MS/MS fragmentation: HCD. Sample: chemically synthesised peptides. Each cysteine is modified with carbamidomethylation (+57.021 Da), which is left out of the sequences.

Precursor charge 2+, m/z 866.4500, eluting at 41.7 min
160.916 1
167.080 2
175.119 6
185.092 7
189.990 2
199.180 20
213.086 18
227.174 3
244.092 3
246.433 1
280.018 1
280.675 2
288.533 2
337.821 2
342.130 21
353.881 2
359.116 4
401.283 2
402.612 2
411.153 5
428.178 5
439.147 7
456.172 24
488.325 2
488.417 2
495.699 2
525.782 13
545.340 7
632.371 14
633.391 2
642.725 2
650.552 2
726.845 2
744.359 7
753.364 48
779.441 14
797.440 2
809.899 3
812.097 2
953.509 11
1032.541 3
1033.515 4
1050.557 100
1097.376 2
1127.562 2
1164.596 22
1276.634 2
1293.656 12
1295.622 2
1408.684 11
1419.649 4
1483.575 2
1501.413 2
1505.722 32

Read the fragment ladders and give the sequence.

Precursor record: m/z 866.4500 | charge 2+ | neutral mass 1730.885 Da.

The y series goes from the C-terminus, and its starting value is water plus a proton (19.018):
y1 175.119: +156.101 = R
y3 401.283: +226.164 = a mass that would fit L/I + L/I
y4 488.325: +87.042 = S
y5 545.340: +57.015 = G
y6 632.371: +87.031 = S
y7 779.441: +147.070 = F
y9 953.509: +174.068 = a mass that would fit S + S
y10 1050.557: +97.048 = P
y11 1164.596: +114.039 = N
y12 1293.656: +129.060 = E
y13 1408.684: +115.028 = D
y14 1505.722: +97.038 = P
Remainder from the last y ion to MH+: 226.17 = a mass that would fit L/I + L/I

Sequence with mass gaps: <226.17>PDENP<174.068>FSGS<226.164>R.

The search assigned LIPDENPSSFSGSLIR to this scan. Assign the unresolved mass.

Gap 226.17 -> LI (226.168)
Gap 174.068 -> SS (174.064)
Gap 226.164 -> LI (226.168)
The whole peptide comes to 1730.884 Da, against 1730.885 measured.

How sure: 0.99
Interpreted peaks:
| m/z | ion |
|---|---|
| 167.080 | int PS-H2O |
| 175.119 | y1 |
| 185.092 | int PS |
| 199.180 | a2 |
| 213.086 | int PD |
| 227.174 | b2 |
| 244.092 | int EN |
| 342.130 | int PDE |
| 401.283 | y3 |
| 428.178 | int ENPS |
| 456.172 | int PDEN |
| 488.325 | y4 |
| 525.782 | y10++ |
| 545.340 | y5 |
| 632.371 | y6 |
| 744.359 | y14-H2O++ |
| 753.364 | y14++ |
| 779.441 | y7 |
| 809.899 | y15++ |
| 953.509 | y9 |
| 1032.541 | y10-H2O |
| 1033.515 | y10-NH3 |
| 1050.557 | y10 |
| 1164.596 | y11 |
| 1276.634 | y12-NH3 |
| 1293.656 | y12 |
| 1408.684 | y13 |
| 1505.722 | y14 |